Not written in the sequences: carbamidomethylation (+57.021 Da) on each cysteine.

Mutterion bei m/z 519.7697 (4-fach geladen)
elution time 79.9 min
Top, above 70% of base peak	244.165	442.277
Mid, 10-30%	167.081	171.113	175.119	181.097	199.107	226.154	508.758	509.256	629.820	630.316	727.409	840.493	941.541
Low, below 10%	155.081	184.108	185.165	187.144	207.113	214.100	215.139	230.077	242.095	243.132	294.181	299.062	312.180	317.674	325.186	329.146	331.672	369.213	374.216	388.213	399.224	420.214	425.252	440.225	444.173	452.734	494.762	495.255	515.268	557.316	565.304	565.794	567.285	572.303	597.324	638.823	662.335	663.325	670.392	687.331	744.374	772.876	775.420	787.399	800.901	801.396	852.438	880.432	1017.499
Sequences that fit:
1) QMIGDRPVHIEIDGGVDPK: 0.90
PTMs: none
Elemental formula: C89H146N26O29S
Theoretical neutral mass: 2075.0470 Da
Mass error: +1.3 ppm
Matched intensity: 40%
Bonds covered: 5 of 18
From protein: Ribulose-phosphate 3-epimerase (rpe, Q5LVC3)
Precursor neutral mass: 2075.050 Da
Residues the ladder does not order: Q1-I3, G4-E11, G14-D17, P18-K19
Annotated peaks:
244.165  y2
509.256  b9-H2O++ M+1
508.758  b9-H2O++
226.154  y2-H2O
630.316  b11-NH3++
629.820  b11-H2O++
801.396  b15-NH3++
687.331  y7
880.432  b8-NH3
572.303  y6
1017.499  b9-NH3
565.794  b10-NH3++
800.901  b15-H2O++
242.095  b2-H2O
329.146  internal-DGGV
744.374  b13-NH3++
515.268  parent-H2O++++
852.438  y16++
440.225  b8-H2O++
772.876  b14-NH3++
230.077  internal-DGG
565.304  b10-H2O++
638.823  b11++

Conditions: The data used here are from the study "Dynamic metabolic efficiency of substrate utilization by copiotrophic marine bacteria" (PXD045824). Species in the dataset: Alteromonas macleodii and Ruegeria pomeroyi DSS-3. The digestion used trypsin. Source instrument: Orbitrap Fusion.